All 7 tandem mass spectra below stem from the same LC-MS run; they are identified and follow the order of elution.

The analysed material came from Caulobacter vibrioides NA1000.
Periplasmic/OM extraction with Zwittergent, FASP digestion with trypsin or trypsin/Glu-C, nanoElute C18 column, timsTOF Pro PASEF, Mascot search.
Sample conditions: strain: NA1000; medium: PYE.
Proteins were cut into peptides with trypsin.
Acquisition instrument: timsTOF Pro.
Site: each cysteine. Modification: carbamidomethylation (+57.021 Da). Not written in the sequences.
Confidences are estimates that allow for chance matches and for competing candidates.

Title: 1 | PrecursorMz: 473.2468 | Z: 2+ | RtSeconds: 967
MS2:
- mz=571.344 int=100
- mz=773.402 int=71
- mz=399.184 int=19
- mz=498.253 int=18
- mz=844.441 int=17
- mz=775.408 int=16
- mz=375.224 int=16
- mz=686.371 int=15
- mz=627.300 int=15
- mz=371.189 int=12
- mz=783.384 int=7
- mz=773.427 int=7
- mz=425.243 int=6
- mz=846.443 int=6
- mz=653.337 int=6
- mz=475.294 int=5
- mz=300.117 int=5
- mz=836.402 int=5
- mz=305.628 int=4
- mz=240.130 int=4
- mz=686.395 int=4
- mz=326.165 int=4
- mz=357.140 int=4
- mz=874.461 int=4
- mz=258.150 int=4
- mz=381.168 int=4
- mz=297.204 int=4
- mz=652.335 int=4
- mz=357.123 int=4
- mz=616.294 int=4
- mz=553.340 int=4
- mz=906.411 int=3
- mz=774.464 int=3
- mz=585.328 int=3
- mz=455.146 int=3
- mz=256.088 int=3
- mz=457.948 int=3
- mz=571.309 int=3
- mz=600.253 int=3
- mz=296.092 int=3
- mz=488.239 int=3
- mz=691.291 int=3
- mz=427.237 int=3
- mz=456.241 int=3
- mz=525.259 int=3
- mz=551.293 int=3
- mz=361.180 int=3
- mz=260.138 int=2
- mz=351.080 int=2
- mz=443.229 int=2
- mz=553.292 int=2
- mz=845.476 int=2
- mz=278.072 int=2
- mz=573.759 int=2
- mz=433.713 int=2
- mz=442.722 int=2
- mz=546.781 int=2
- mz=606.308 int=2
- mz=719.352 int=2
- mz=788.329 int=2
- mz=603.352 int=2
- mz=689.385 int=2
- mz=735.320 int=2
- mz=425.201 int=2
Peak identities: [(300.12, "int(SDP)"), (357.14, "b4-H2O"), (375.22, "y3"), (399.18, "int(SDPV)"), (571.34, "y5"), (652.34, "b7-H2O"), (686.37, "y6"), (773.40, "y7"), (844.44, "y8")]
Call: TASDPVVEK
Confidence: 0.99
Modifications: none
Precursor mass error: -2.6 ppm
Backbone bonds with an ion: 5 of 8

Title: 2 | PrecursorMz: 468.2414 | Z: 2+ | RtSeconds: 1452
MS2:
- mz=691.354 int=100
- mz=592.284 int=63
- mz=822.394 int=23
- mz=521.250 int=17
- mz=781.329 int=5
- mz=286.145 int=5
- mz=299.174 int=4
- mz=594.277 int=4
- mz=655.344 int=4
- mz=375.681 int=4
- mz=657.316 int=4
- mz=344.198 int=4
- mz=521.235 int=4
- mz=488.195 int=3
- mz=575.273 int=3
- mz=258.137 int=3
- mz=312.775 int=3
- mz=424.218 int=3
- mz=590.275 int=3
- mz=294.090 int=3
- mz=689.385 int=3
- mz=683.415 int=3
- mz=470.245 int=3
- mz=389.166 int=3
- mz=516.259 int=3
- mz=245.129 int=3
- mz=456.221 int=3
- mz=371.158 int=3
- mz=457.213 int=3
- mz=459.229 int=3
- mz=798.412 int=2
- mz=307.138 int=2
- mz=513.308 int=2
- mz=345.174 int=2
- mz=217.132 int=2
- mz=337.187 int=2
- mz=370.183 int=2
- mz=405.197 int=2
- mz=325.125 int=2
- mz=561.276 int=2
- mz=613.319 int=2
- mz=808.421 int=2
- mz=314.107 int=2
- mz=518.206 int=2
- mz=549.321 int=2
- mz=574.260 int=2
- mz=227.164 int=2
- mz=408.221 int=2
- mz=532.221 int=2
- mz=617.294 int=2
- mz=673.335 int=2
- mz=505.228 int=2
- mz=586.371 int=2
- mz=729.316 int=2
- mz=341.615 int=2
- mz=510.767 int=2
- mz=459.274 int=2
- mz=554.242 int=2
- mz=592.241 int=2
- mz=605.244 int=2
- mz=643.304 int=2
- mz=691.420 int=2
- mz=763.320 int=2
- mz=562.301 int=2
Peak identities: [(245.13, "b2"), (344.20, "b3"), (521.25, "y4"), (592.28, "y5"), (673.34, "y6-H2O"), (691.35, "y6"), (822.39, "y7")]
Call: LMVASMQR
Confidence: 0.99
Modifications: none
Precursor mass error: -4.9 ppm
Backbone bonds with an ion: 4 of 7

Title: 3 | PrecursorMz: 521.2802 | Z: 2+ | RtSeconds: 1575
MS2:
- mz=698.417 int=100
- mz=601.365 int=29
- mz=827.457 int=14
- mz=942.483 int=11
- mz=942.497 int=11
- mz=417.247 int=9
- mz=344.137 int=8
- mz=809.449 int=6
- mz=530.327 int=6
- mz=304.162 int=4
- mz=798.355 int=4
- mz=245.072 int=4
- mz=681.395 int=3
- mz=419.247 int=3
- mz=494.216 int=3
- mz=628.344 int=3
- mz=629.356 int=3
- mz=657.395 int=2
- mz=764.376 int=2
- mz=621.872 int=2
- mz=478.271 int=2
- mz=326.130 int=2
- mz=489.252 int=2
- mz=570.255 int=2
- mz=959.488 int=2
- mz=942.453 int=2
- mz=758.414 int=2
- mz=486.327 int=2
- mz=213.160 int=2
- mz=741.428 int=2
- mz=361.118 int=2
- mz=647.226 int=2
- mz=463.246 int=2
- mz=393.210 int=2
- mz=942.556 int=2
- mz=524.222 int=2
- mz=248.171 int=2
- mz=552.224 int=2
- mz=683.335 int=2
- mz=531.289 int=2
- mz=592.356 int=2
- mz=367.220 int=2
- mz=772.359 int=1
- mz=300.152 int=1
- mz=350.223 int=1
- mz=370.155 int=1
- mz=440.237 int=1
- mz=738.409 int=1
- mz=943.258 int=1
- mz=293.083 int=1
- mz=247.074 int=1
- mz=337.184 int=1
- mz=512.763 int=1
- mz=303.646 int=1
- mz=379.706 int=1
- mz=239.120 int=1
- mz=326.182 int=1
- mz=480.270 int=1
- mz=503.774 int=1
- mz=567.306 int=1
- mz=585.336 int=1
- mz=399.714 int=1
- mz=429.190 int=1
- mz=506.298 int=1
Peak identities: [(304.16, "y2"), (326.13, "b3-H2O"), (417.25, "y3"), (494.22, "b5-H2O"), (512.76, "parent-NH3++"), (530.33, "y4"), (601.37, "y5"), (681.40, "y6-NH3"), (698.42, "y6"), (738.41, "b7"), (809.45, "y7-H2O"), (827.46, "y7"), (942.48, "y8")]
Call: VDEPALIER
Confidence: 0.99
Modifications: none
Precursor mass error: -4.2 ppm
Backbone bonds with an ion: 7 of 8

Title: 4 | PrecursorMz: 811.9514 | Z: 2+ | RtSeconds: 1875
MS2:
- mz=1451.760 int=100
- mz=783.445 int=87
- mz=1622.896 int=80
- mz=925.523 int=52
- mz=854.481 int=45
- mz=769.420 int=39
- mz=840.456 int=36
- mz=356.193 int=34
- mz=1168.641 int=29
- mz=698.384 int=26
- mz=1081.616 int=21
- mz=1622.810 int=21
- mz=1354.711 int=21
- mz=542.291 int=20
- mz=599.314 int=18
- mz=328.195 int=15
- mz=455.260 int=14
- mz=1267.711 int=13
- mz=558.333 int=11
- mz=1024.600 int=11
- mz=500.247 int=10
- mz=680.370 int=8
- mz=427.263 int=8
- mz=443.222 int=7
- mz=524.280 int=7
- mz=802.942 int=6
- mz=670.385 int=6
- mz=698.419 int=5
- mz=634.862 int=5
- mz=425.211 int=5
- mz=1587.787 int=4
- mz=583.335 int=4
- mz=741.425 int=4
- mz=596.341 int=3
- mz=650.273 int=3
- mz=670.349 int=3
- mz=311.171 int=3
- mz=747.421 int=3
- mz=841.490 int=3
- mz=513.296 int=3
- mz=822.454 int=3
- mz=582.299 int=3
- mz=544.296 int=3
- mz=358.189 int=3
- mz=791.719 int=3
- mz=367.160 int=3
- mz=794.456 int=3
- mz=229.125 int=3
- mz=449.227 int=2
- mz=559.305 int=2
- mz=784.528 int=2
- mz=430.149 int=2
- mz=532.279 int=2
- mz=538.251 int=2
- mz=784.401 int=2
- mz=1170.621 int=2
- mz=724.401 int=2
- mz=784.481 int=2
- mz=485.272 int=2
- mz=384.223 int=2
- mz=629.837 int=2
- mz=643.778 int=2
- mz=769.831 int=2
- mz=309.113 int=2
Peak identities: [(328.20, "a5"), (356.19, "b5"), (384.22, "int(GLNV)"), (427.26, "a6"), (455.26, "b6"), (524.28, "b7-H2O"), (542.29, "b7"), (558.33, "y5"), (599.31, "b8"), (670.39, "a9"), (680.37, "b9-H2O"), (698.38, "b9"), (741.43, "a10"), (769.42, "b10"), (783.45, "y8"), (802.94, "parent-H2O++"), (822.45, "b11-H2O"), (840.46, "b11"), (854.48, "y9"), (925.52, "y10"), (1024.60, "y11"), (1081.62, "y12"), (1168.64, "y13"), (1267.71, "y14"), (1622.90, "parent")]
Call: AGGAVVSGVAAPGAGLNVR
Confidence: 0.90
Modifications: none
Precursor mass error: -1.1 ppm
Backbone bonds with an ion: 8 of 18
Probably co-isolated: GDPPPGEGGIGGVYVPR (2+, m/z 812.41): b4 367.16, b7 650.27, y14 1354.71, y15 1451.76

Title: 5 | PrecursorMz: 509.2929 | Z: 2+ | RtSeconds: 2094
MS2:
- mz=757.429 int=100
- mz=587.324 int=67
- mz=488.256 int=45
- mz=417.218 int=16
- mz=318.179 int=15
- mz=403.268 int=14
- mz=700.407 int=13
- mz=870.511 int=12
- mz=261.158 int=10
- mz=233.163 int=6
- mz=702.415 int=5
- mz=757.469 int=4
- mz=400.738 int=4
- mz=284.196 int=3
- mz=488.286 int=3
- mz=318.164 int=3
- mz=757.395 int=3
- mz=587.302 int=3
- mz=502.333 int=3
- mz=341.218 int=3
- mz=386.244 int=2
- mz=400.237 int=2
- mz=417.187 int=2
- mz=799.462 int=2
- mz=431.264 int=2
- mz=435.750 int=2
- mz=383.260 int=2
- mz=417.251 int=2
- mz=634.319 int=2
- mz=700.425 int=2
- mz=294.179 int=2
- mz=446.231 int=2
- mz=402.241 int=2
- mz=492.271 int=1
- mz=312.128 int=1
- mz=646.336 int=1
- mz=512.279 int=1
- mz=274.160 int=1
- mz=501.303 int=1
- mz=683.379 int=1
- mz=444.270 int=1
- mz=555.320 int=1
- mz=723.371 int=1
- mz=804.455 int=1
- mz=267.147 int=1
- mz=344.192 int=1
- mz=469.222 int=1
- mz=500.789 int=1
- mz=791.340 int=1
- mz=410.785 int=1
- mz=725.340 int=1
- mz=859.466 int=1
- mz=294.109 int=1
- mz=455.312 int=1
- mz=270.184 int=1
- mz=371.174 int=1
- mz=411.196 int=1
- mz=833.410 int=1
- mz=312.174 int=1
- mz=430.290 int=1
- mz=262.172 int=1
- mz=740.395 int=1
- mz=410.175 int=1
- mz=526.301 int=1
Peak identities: [(233.16, "a2"), (261.16, "b2"), (284.20, "int(LGL)"), (318.18, "b3"), (341.22, "int(GLVA)"), (403.27, "a4"), (417.22, "y4"), (431.26, "b4"), (488.26, "y5"), (587.32, "y6"), (683.38, "y7-NH3"), (700.41, "y7"), (740.40, "y8-NH3"), (757.43, "y8"), (870.51, "y9")]
Call: FLGLVAANGR
Confidence: 0.99
Modifications: none
Precursor mass error: -5.4 ppm
Backbone bonds with an ion: 6 of 9

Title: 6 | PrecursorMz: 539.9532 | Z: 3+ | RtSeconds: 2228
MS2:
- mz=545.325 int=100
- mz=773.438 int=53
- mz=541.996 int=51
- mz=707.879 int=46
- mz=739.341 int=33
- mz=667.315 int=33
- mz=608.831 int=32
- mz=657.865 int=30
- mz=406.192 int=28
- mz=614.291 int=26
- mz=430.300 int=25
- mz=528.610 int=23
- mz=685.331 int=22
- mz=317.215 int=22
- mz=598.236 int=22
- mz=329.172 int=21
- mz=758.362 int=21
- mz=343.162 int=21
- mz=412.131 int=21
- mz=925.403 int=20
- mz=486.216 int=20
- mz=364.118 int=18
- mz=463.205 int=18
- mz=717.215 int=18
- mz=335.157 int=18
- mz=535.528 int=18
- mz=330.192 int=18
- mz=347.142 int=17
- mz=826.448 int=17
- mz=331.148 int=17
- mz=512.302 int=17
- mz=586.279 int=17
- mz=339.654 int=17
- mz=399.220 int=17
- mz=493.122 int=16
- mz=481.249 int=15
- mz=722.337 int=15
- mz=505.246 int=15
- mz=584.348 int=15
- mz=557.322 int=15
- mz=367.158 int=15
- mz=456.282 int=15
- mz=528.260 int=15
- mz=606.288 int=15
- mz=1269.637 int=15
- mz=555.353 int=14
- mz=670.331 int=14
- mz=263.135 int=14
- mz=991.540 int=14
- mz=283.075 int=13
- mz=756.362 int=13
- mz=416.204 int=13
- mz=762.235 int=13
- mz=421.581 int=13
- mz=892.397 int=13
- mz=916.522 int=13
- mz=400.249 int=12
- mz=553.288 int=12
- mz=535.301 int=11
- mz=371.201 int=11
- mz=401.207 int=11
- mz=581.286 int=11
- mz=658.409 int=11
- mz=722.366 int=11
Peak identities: [(317.22, "y3"), (367.16, "b4-NH3"), (399.22, "int(DLAV)"), (430.30, "y4"), (545.33, "y5"), (608.83, "y12-H2O++"), (614.29, "b6-H2O"), (658.41, "y6"), (685.33, "b7-H2O"), (707.88, "y14-H2O++"), (756.36, "b8-H2O"), (773.44, "y7")]
Call: ANTPFTAAADIDLAVK
Confidence: 0.90
Modifications: none
Precursor mass error: -2.0 ppm
Backbone bonds with an ion: 5 of 15

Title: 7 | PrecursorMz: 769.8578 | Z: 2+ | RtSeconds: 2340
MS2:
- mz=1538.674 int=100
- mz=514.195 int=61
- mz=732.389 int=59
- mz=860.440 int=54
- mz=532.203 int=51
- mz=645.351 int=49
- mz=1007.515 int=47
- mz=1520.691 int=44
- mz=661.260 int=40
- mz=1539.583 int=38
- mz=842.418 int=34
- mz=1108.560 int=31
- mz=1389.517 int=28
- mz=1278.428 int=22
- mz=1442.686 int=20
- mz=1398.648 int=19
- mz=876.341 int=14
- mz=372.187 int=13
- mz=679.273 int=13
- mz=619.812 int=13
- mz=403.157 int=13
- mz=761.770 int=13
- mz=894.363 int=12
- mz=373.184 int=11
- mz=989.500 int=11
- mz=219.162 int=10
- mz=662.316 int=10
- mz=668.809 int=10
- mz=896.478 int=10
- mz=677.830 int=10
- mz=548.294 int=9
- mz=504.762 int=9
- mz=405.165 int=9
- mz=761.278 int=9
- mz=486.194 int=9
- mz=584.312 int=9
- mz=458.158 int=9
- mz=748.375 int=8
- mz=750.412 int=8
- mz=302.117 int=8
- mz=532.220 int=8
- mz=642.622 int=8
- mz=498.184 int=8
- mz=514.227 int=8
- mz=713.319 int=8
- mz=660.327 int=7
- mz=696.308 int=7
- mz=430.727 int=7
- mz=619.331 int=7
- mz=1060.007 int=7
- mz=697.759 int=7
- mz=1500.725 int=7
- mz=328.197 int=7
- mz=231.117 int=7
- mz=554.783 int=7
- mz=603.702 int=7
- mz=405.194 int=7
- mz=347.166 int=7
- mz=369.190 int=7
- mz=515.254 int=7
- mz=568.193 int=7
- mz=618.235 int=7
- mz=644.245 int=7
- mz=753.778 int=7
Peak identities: [(328.20, "y3-H2O"), (430.73, "y8++"), (514.20, "b5-H2O"), (532.20, "b5"), (554.78, "y10++"), (619.81, "y11-NH3++"), (645.35, "y6"), (661.26, "b6-H2O"), (679.27, "b6"), (732.39, "y7"), (860.44, "y8"), (876.34, "b8-H2O"), (894.36, "b8"), (989.50, "y9-H2O"), (1007.52, "y9"), (1108.56, "y10")]
Call: [-17.0265]-QGDFTFQSGLEQAK
Confidence: 0.90
Modifications: cyclisation to pyroglutamate on the N-terminus
Precursor mass error: -2.5 ppm
Backbone bonds with an ion: 5 of 13